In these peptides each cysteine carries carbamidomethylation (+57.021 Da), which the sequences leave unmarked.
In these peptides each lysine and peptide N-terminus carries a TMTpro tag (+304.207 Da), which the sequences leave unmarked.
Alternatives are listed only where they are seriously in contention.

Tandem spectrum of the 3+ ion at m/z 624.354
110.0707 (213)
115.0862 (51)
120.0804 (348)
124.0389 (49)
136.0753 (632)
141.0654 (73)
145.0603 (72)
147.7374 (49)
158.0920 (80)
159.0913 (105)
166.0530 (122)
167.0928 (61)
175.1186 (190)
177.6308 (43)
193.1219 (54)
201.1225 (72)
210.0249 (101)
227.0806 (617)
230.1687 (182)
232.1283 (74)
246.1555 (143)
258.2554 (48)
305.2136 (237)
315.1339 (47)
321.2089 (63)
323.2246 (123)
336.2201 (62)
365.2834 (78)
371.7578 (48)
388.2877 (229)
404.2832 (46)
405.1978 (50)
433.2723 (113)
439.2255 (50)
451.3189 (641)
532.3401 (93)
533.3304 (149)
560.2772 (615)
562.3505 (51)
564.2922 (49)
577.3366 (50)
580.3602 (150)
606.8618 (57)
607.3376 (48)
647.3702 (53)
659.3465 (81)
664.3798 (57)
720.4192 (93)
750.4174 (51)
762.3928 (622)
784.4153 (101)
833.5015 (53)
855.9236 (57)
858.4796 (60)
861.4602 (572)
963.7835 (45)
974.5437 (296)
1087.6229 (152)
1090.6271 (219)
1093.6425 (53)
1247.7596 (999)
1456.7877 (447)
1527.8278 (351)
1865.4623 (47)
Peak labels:
451.3189 → y1+
762.3928 → b4+
861.4602 → b5+
974.5437 → b6+
305.2136 → whole tag
1087.6229 → b7+
580.3602 → y2+
433.2723 → b1+
784.4153 → y4+
532.3401 → b2+
720.4192 → y4-CH4SO+
833.5015 → y5-CH4SO+
647.3702 → b3+
562.3505 → y2-H2O+
Suggested sequence: QVDDVLLGM(ox)EK
Certainty: almost certain, 99%
Chemical formula: C69[13C]14H141N15[15N]4O26S
Share of listed intensity explained: 30%
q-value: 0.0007
Observed mass: 1870.040 Da

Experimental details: Enzyme used for proteolysis: trypsin. MS/MS acquired on Orbitrap Exploris 480. These are deconvoluted peaks, so an ion of higher charge, the precursor included, can appear at its 1+ m/z.